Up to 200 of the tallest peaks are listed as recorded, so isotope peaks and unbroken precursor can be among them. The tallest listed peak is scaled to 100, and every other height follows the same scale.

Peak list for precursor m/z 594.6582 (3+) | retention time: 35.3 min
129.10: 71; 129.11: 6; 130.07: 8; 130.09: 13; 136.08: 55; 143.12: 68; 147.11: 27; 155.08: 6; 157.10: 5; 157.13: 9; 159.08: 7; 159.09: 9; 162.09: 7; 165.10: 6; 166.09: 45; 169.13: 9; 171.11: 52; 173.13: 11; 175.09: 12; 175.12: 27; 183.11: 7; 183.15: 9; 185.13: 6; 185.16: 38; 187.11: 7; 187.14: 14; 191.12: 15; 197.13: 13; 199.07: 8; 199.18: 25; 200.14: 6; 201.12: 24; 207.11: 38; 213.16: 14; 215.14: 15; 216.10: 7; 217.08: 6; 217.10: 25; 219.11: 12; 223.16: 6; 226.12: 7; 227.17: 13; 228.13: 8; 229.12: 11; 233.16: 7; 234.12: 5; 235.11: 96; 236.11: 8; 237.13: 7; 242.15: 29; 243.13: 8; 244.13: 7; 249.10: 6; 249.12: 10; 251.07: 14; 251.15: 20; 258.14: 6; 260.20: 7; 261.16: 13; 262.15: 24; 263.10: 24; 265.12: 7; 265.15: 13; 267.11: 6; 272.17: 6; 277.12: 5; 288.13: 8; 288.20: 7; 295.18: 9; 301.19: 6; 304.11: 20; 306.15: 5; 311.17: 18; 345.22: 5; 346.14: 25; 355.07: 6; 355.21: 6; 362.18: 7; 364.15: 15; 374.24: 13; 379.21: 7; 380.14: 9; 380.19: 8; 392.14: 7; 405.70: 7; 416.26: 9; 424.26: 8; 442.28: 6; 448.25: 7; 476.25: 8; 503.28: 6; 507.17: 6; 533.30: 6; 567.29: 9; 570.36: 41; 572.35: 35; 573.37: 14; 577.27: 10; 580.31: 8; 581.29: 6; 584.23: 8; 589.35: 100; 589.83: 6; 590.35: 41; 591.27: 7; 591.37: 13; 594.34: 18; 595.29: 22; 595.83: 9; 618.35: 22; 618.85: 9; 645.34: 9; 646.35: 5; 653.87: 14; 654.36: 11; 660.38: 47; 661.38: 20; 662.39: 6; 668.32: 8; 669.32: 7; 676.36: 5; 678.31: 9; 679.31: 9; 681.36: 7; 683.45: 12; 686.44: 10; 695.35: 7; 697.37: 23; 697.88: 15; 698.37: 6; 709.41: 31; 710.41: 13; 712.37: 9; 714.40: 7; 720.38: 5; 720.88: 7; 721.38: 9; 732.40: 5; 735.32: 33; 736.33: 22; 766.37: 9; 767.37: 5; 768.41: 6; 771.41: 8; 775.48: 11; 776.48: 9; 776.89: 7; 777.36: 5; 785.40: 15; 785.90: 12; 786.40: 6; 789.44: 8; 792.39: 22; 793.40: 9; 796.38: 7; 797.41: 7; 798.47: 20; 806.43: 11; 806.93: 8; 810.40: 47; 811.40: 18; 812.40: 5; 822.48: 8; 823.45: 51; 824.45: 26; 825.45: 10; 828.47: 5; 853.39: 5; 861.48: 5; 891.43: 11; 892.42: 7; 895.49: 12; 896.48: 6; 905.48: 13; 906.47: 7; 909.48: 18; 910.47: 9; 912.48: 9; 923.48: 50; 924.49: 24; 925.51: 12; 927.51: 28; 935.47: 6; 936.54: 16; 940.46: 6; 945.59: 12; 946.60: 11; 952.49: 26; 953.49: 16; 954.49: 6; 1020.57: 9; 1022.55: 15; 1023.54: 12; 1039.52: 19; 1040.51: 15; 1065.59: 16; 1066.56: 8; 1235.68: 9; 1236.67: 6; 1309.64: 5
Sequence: AVAFSAGLENLHGVAGIR (prob. 99%)
Precursor mass error: -3.2 ppm | Observed mass: 1780.953 Da | Order not fixed by the main ion series: A1-V2, G13-V14
Peak labels:
175.12  y1
288.20  y2
345.22  y3
416.26  y4
572.35  y6
709.41  y7
355.21  y7 2+
822.48  y8
936.54  y9
1065.59  y10
533.30  y10 2+
589.83  y11 2+
1235.68  y12
618.35  y12 2+
653.87  y13 2+
697.37  y14 2+
806.43  y16 2+
171.11  b2
242.15  b3
476.25  b5
645.34  y13-NH3 2+
143.12  a2
129.11  Imm-R
618.85  y12 2+ isotope
697.88  y14 2+ isotope
710.41  y7 isotope
806.93  y16 2+ isotope
1236.67  y12 isotope

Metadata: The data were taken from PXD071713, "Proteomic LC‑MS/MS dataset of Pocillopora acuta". This sample is of Pocillopora acuta origin. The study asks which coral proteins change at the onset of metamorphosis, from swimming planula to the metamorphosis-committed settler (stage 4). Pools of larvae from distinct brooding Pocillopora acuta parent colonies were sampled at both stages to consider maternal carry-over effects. Sample conditions: material: whole larvae (pool of 10); time: stage 4 settler. The protein sample was treated with trypsin for digestion. Note that the data were acquired on Q Exactive HF with HCD fragmentation.